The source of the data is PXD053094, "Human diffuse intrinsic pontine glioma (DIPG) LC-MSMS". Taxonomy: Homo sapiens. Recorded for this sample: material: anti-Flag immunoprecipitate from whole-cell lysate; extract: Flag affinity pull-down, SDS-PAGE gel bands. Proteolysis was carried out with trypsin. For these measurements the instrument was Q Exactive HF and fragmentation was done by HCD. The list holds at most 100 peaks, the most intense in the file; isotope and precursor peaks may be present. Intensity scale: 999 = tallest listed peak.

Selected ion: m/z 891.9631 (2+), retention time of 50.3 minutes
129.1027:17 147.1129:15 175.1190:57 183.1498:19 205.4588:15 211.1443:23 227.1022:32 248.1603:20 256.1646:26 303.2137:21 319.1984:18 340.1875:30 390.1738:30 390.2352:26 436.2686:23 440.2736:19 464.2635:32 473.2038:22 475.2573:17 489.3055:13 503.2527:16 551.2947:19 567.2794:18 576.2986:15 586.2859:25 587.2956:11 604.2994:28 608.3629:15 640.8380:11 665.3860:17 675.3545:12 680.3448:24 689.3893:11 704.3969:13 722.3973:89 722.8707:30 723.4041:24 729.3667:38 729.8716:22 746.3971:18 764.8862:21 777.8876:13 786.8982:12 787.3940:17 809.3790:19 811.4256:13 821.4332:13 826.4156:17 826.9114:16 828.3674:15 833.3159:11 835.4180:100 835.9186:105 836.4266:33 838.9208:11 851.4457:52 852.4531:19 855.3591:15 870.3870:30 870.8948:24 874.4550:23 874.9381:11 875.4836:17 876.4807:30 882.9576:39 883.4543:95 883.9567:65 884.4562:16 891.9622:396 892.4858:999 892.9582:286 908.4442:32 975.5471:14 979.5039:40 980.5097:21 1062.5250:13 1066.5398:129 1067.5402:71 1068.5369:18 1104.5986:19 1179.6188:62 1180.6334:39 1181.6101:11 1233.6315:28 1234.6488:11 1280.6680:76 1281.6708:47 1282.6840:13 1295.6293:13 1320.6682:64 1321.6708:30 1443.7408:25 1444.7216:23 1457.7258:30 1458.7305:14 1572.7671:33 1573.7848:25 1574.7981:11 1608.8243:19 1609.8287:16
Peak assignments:
  175.1190 y1
  183.1498 a2
  211.1443 b2
  227.1022 internal PE
  303.2137 y2
  340.1875 b3
  440.2736 y3
  475.2573 a4
  503.2527 b4
  586.2859 b5-H2O
  604.2994 b5
  608.3629 y5
  640.8380 y12++
  665.3860 y6
  722.3973 y7
  723.4041 y7 M+1
  777.8876 y14-H2O++
  786.8982 y14++
  787.3940 y14++ M+1
  826.4156 y15-H2O++
  826.9114 y15-H2O++ M+1
  835.4180 y15++
  835.9186 y15++ M+1
  836.4266 y15++ M+2
  851.4457 y8
  852.4531 y8 M+1
  882.9576 p-H2O++
  883.4543 p-NH3++
  883.9567 p-NH3++ M+1
  884.4562 p-NH3++ M+2
  891.9622 p++
  979.5039 y9
  980.5097 y9 M+1
  1066.5398 y10
  1067.5402 y10 M+1
  1068.5369 y10 M+2
  1179.6188 y11
  1280.6680 y12
  1281.6708 y12 M+1
  1282.6840 y12 M+2
  1443.7408 y13
  1572.7671 y14
  1608.8243 b15
  1609.8287 b15 M+1
Likeliest peptide: LPEYTLSQEGGPAHKR - 99%
Modifications: none
Molecular formula: C78H123N23O25
Error: +3.1 ppm
Matched intensity: 46%
Bond coverage: 14 of 15
Source protein: Interferon-inducible double-stranded RNA-dependent protein kinase activator A (PRKRA, O75569)
Organism: Homo sapiens